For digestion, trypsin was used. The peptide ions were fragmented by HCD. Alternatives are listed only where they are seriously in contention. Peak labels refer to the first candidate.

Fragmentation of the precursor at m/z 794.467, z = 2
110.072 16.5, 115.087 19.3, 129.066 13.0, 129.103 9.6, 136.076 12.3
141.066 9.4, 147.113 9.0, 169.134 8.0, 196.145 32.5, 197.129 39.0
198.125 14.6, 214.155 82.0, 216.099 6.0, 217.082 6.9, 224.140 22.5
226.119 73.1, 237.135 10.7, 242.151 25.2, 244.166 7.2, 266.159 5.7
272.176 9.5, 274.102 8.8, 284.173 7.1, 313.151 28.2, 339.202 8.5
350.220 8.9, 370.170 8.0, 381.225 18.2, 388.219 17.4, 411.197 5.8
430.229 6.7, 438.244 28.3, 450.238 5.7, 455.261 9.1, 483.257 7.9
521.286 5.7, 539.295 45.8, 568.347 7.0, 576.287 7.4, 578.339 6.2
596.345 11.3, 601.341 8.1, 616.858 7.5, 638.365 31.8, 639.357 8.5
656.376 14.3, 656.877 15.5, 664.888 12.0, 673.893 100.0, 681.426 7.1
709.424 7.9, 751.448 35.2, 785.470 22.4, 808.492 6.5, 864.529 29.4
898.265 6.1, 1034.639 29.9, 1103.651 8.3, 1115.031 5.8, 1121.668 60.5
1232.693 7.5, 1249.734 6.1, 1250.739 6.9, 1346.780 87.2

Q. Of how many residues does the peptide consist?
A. Number of residues: 15.

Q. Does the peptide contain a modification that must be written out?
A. Modifications to report: none.

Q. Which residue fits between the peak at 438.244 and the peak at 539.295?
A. For a gap of 101.051, the match is threonine (T), with residue mass 101.048.

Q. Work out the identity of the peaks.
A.
m/z 110.072: immonium H
m/z 129.103: y1-H2O
m/z 147.113: y1
m/z 198.125: internal-PQ-CO
m/z 214.155: a2
m/z 216.099: internal-QS
m/z 224.140: b2-H2O
m/z 226.119: internal-PQ
m/z 242.151: b2
m/z 284.173: y2
m/z 313.151: internal-PQS
m/z 339.202: b3
m/z 370.170: internal-PQSG
m/z 381.225: y3
m/z 438.244: y4
m/z 450.238: b4-NH3
m/z 483.257: internal-PQSGL
m/z 521.286: y5-H2O
m/z 539.295: y5
m/z 596.345: internal-PQSGLL
m/z 616.858: y12-NH3^2
m/z 638.365: y6
m/z 664.888: y13-H2O^2
m/z 673.893: y13^2
m/z 751.448: y7
m/z 785.470: precursor-H2O^2
m/z 864.529: y8
m/z 1034.639: y10
m/z 1103.651: y11-H2O
m/z 1121.668: y11
m/z 1232.693: y12-NH3
m/z 1249.734: y12
m/z 1250.739: y12 isotope
m/z 1346.780: y13

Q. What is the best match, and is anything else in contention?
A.
  QLPQSGLLLVTGPHK [99%]